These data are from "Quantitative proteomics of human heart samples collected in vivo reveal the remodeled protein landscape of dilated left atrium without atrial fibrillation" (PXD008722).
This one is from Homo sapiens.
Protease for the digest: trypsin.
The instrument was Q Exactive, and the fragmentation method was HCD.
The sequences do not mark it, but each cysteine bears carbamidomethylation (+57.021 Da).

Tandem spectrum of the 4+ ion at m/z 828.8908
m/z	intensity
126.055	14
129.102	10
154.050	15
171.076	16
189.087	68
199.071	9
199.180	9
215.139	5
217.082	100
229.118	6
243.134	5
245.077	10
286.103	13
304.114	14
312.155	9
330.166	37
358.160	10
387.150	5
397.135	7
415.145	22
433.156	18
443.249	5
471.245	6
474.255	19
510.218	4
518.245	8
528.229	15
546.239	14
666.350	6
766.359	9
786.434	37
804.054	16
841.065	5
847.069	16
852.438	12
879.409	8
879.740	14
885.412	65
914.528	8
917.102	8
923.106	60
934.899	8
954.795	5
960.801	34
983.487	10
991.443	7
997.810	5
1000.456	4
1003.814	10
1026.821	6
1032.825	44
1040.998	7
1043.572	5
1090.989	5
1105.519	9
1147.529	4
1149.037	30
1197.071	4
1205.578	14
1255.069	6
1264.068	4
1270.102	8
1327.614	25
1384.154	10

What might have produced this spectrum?
1) SESELIDELSEDFDRSECKEKPSKPTEK (99%)

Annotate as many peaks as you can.
y4 at 474.255 | y7 at 786.434 | y8 at 914.528 | y9 at 1043.572 | y11^2 at 666.350 | y14^2 at 852.438 | y16^2 at 983.487 | y17^2 at 1040.998 | y18^2 at 1105.519 | y19^2 at 1149.037 | y19^3 at 766.359 | y20^2 at 1205.578 | y20^3 at 804.054 | y21^2 at 1270.102 | y21^3 at 847.069 | y22^2 at 1327.614 | y22^3 at 885.412 | y23^2 at 1384.154 | y23^3 at 923.106 | y24^3 at 960.801 | y25^3 at 1003.814 | y26^3 at 1032.825 | b2 at 217.082 | b3 at 304.114 | b4 at 433.156 | b5 at 546.239 | b21^2 at 1264.068 | y1-18 at 129.102 | y4-17^2 at 229.118 | y20-17^2 at 1197.071 | b2-18 at 199.071 | b3-18 at 286.103 | b4-18 at 415.145 | b5-18 at 528.229 | a2 at 189.087 | a5 at 518.245 | internal EL-28 at 215.139 | internal EL at 243.134 | internal DE at 245.077 | internal SEL-18 at 312.155 | internal SEL at 330.166 | internal IDE at 358.160 | internal SELI at 443.249 | internal ELID at 471.245

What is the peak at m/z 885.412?
The signal at m/z 885.412 is annotated y22^3: the last 22 residues (DELSEDFDRSECKEKPSKPTEK), charge 3+.

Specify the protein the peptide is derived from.
Calpastatin (CAST, P20810), residues 364 to 391.

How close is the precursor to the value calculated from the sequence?
The deviation from the calculated m/z of 828.8911 is -0.3 ppm.